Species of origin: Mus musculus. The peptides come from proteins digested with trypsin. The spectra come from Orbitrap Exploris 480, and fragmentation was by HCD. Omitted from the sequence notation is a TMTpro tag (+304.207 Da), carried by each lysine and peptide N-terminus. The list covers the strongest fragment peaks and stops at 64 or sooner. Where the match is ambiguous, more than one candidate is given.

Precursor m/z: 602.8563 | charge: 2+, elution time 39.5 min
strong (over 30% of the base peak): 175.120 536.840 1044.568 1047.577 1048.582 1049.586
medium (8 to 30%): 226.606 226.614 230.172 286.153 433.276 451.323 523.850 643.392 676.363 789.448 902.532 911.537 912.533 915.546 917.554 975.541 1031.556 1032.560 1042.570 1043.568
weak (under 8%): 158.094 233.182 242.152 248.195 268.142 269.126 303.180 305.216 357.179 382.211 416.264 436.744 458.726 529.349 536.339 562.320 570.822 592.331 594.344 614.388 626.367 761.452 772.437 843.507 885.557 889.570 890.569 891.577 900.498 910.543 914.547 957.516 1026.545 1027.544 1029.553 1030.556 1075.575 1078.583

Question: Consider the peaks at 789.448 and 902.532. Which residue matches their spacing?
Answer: The distance between the peaks is 113.084, which fits the residue mass of leucine or isoleucine (L/I), 113.084.

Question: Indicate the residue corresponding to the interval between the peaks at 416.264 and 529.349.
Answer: The step is 113.085; leucine or isoleucine (L/I) has residue mass 113.084 and matches it.

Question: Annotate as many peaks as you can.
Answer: 175.120: y1, 303.180: y2, 416.264: y3, 529.349: y4, 643.392: y5, 772.437: y6, 433.276: b1, 562.320: b2, 676.363: b3, 789.448: b4, 902.532: b5, 158.094: y1-NH3, 286.153: y2-NH3, 626.367: y5-NH3, 761.452: a4, 594.344: prec-NH3++, 357.179: int ENL, 305.216: intact tag

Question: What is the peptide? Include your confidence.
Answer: QENLLQR
Confidence in the match: secure

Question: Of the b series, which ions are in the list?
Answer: b1, b2, b3, b4 and b5.

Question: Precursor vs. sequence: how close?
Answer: Calculated m/z 602.8521 implies an error of +7.0 ppm.

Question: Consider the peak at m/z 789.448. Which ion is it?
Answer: m/z 789.448 is assigned as b4, that is, the first 4 residues (QENL), charge 1+.